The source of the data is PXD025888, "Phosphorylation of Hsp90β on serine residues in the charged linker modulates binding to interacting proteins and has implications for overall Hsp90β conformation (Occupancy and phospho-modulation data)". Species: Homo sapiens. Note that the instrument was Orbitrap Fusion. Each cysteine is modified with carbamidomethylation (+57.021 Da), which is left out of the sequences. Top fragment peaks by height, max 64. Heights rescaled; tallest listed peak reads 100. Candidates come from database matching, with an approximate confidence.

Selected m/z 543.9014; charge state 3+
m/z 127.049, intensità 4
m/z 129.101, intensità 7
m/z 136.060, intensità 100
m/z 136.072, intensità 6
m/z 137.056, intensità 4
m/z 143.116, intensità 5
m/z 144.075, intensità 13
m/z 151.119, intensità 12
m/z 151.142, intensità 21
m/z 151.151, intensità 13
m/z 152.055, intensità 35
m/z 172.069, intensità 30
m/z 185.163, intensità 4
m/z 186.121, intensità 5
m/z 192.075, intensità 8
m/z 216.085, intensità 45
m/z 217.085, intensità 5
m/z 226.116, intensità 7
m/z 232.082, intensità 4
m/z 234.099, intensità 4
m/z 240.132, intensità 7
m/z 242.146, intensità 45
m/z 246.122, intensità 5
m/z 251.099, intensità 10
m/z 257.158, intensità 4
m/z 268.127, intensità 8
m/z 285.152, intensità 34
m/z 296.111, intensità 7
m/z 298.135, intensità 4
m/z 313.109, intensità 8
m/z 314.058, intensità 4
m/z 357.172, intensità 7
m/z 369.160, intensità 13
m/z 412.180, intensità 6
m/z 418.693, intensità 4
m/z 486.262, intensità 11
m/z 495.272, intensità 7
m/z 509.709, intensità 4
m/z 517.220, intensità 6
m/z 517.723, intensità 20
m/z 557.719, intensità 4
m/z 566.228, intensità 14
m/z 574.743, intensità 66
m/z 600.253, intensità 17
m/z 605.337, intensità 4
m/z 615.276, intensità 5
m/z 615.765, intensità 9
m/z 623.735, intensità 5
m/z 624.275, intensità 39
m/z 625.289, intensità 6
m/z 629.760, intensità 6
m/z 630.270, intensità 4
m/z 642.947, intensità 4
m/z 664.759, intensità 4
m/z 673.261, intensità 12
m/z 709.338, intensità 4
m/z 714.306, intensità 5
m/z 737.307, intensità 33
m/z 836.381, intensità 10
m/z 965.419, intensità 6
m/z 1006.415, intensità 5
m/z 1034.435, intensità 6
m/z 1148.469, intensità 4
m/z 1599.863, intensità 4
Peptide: NGLVNS[+79.9663]EVHNEDGR[+10.0083] (99%)
Modifications: phosphorylation on S6 and a heavy SILAC label on R14 | Chemical formula: C55[13C]6H99N18[15N]4O28P | Monoisotopic mass: 1628.6819 Da | Mass error: +0.3 ppm | Share of listed intensity explained: 46% | Protein's organism: Homo sapiens | Measured neutral mass: 1628.682 Da
Explained peaks:
m/z 127.049, intensità 4 ?
m/z 129.101, intensità 7 ?
m/z 136.060, intensità 100 ?
m/z 136.072, intensità 6 ?
m/z 137.056, intensità 4 ?
m/z 143.116, intensità 5 ?
m/z 144.075, intensità 13 a2
m/z 151.119, intensità 12 ?
m/z 151.142, intensità 21 ?
m/z 151.151, intensità 13 ?
m/z 152.055, intensità 35 ?
m/z 172.069, intensità 30 b2
m/z 185.163, intensità 4 ?
m/z 186.121, intensità 5 ?
m/z 192.075, intensità 8 ?
m/z 216.085, intensità 45 ?
m/z 217.085, intensità 5 ?
m/z 226.116, intensità 7 ?
m/z 232.082, intensità 4 ?
m/z 234.099, intensità 4 ?
m/z 240.132, intensità 7 ?
m/z 242.146, intensità 45 y2
m/z 246.122, intensità 5 ?
m/z 251.099, intensità 10 ?
m/z 257.158, intensità 4 a3
m/z 268.127, intensità 8 b3-NH3
m/z 285.152, intensità 34 b3
m/z 296.111, intensità 7 ?
m/z 298.135, intensità 4 ?
m/z 313.109, intensità 8 ?
m/z 314.058, intensità 4 ?
m/z 357.172, intensità 7 y3
m/z 369.160, intensità 13 y6++
m/z 412.180, intensità 6 ?
m/z 418.693, intensità 4 y7++
m/z 486.262, intensità 11 ?
m/z 495.272, intensità 7 ?
m/z 509.709, intensità 4 ?
m/z 517.220, intensità 6 ?
m/z 517.723, intensità 20 y9-H3PO4++
m/z 557.719, intensità 4 ?
m/z 566.228, intensità 14 ?
m/z 574.743, intensità 66 y10-H3PO4++
m/z 600.253, intensità 17 y5
m/z 605.337, intensità 4 ?
m/z 615.276, intensità 5 ?
m/z 615.765, intensità 9 ?
m/z 623.735, intensità 5 y10++
m/z 624.275, intensità 39 y11-H3PO4++
m/z 625.289, intensità 6 ?
m/z 629.760, intensità 6 ?
m/z 630.270, intensità 4 ?
m/z 642.947, intensità 4 ?
m/z 664.759, intensità 4 y11-NH3++
m/z 673.261, intensità 12 y11++
m/z 709.338, intensità 4 ?
m/z 714.306, intensità 5 ?
m/z 737.307, intensità 33 y6
m/z 836.381, intensità 10 y7
m/z 965.419, intensità 6 y8
m/z 1006.415, intensità 5 ?
m/z 1034.435, intensità 6 y9-H3PO4
m/z 1148.469, intensità 4 y10-H3PO4
m/z 1599.863, intensità 4 ?